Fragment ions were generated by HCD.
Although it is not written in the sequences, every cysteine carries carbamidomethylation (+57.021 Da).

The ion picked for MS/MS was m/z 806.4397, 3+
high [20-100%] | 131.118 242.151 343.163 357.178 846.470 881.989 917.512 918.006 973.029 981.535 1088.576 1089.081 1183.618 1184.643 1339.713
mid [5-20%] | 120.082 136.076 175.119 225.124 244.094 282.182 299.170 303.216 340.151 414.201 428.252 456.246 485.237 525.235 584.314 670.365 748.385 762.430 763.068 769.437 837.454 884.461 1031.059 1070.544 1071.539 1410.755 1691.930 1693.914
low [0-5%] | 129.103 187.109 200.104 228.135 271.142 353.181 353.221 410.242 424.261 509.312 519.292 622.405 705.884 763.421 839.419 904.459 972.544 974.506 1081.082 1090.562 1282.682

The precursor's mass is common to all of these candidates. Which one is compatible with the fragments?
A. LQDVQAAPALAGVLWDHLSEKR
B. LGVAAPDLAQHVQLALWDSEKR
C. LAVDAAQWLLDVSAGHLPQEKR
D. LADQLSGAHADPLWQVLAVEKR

A, that is, LQDVQAAPALAGVLWDHLSEKR. A count of matched b and y ions gives 24 for A, 4 for B, 3 for C and 2 for D.

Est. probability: 0.99
Peak labels: 175.12 -> y1, 200.10 -> QA internal, 225.12 -> b2-NH3, 228.14 -> VQ internal, 242.15 -> b2, 244.09 -> QD internal, 271.14 -> QAA internal, 282.18 -> PAL internal, 299.17 -> VQA internal, 303.22 -> y2, 340.15 -> b3-NH3, 343.16 -> QDV internal, 353.22 -> APAL internal, 357.18 -> b3, 410.24 -> PALAG internal, 414.20 -> DVQA internal, 428.25 -> a4, 456.25 -> b4, 509.31 -> PALAGV internal, 519.29 -> y4, 584.31 -> b5, 670.37 -> y11²⁺, 705.88 -> y12²⁺, 762.43 -> y13²⁺, 769.44 -> y6, 837.45 -> y15-H2O²⁺, 846.47 -> y15²⁺, 881.99 -> y16²⁺, 884.46 -> y7, 917.51 -> y17²⁺, 918.01 -> y17²⁺+i, 973.03 -> y18-NH3²⁺, 981.54 -> y18²⁺, 1031.06 -> y19²⁺, 1070.54 -> y8, 1088.58 -> y20²⁺, 1089.08 -> y20²⁺+i, 1183.62 -> y9, 1282.68 -> y10, 1339.71 -> y11, 1410.76 -> y12, 1691.93 -> y15